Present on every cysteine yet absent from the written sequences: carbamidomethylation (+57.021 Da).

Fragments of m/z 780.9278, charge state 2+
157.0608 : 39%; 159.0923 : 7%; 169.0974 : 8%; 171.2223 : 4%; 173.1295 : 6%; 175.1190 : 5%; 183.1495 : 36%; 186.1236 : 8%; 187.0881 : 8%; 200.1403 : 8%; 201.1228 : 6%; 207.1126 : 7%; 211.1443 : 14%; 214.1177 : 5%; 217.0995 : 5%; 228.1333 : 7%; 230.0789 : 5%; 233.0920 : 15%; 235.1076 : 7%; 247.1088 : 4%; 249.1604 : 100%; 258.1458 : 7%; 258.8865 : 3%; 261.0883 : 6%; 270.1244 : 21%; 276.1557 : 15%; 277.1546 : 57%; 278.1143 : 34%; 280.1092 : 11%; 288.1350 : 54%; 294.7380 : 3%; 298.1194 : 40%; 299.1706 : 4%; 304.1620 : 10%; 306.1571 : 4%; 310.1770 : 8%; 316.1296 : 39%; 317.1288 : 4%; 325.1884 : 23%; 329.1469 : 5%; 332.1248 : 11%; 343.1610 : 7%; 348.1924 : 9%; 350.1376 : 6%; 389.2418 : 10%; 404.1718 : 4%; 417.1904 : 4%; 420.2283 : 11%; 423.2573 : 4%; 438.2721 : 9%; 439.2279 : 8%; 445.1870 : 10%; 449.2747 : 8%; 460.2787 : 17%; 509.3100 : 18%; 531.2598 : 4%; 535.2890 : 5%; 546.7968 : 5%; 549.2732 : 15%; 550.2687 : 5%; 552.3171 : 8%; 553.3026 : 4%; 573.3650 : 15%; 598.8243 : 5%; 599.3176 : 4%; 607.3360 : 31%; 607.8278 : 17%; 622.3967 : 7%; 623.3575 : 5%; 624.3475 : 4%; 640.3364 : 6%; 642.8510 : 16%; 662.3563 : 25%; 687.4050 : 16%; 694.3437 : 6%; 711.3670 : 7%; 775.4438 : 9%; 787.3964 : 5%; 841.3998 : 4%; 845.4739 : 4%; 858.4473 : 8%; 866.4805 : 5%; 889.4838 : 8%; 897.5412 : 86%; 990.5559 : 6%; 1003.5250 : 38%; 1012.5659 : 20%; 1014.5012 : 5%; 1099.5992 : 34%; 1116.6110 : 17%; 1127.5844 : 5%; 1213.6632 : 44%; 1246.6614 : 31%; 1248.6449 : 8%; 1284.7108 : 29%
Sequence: YIAPINNILECIK
P(correct): 99%
Elemental formula: C71H117N17O20S; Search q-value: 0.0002; Stretches of unproven order: Y1-I2, C11-K13
Fragment assignments: {"a2": 249.1604, "b2": 277.1546, "y10": 1213.6632, "y8": 1003.5250, "y10++": 607.3360, "y11": 1284.7108, "y5": 662.3563, "internal PIN": 325.1884, "y9": 1116.6110, "y11++": 642.8510, "y4": 549.2732, "y3": 420.2283, "b3": 348.1924, "y6": 775.4438, "y7": 889.4838, "internal PINN": 439.2279, "internal PINNI": 552.3171, "y10-NH3++": 598.8243, "y4-H2O": 531.2598}
Likely interfering peptide: EWFSDPLNLAIEK [z=2] - y2 276.1557, b2 316.1296, y3 389.2418, y4 460.2787, y5 573.3650, y6 687.4050, y8 897.5412, y9 1012.5659, y10 1099.5992

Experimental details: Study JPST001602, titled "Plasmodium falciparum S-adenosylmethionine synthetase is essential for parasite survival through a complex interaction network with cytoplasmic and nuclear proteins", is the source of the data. Sample conditions: organism: Plasmodium falciparum; strain: NF54; extract: streptavidin pull-down of biotinylated proteins; method: nanoLC-MS/MS Orbitrap Exploris 480 DDA positive mode. Cleavage enzyme: trypsin. Fragmentation | HCD.